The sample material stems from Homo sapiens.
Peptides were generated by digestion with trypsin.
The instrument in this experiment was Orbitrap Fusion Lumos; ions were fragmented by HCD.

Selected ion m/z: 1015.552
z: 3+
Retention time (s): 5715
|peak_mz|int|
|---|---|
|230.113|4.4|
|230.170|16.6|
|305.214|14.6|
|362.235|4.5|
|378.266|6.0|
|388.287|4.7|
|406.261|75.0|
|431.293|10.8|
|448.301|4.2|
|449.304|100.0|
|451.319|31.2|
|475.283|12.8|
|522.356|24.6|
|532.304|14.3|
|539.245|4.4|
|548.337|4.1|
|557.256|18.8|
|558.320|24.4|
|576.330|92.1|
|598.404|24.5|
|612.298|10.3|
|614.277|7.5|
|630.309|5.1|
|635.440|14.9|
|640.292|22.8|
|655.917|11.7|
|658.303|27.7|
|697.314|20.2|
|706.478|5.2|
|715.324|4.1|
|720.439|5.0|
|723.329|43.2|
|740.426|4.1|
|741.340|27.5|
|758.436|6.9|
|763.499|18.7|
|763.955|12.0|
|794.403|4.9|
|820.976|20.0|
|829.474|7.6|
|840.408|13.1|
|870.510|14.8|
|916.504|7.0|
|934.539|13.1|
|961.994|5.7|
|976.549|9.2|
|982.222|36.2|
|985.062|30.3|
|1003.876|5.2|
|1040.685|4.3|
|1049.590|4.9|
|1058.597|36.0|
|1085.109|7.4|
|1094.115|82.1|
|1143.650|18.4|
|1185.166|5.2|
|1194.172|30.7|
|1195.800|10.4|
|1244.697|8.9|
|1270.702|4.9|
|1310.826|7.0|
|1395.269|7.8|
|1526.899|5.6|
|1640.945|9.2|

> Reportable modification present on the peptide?
Yes, record a TMTpro tag on the N-terminus, trioxidation on C2, a TMTpro tag on K15 and a TMTpro tag on K20.

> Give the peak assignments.
230.113	int. TQ
305.214	intact tag
378.266	a1
406.261	b1
451.319	y1
522.356	y2
539.245	b2-H2O
548.337	int. DK[+304.2071]
557.256	b2
598.404	y6 2+
630.309	a3
635.440	y3
640.292	b3-H2O
655.917	y7 2+
658.303	b3
706.478	y4
720.439	y8 2+
741.340	b4-H2O
763.499	y5
763.955	y9 2+
820.976	y10 2+
840.408	b5-H2O
870.510	y11 2+
934.539	y12 2+
976.549	y13-NH3 2+
985.062	y13 2+
1049.590	y14-H2O 2+
1058.597	y14 2+
1085.109	y15-H2O 2+
1094.115	y15 2+
1143.650	y16 2+
1185.166	y17-H2O 2+
1194.172	y17 2+
1195.800	y6
1244.697	y18 2+
1310.826	y7
1526.899	y9
1640.945	y10

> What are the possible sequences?
[+304.2071]-TC[+47.9847]TTVAFTQVNSEDK[+304.2071]GALAK[+304.2071] (confidence 0.90)

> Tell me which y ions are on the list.
y1, y2, y3, y4, y5, y6, y7, y8, y9, y10, y11, y12, y13, y14, y15, y16, y17 and y18.

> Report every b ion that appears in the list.
b1, b2 and b3.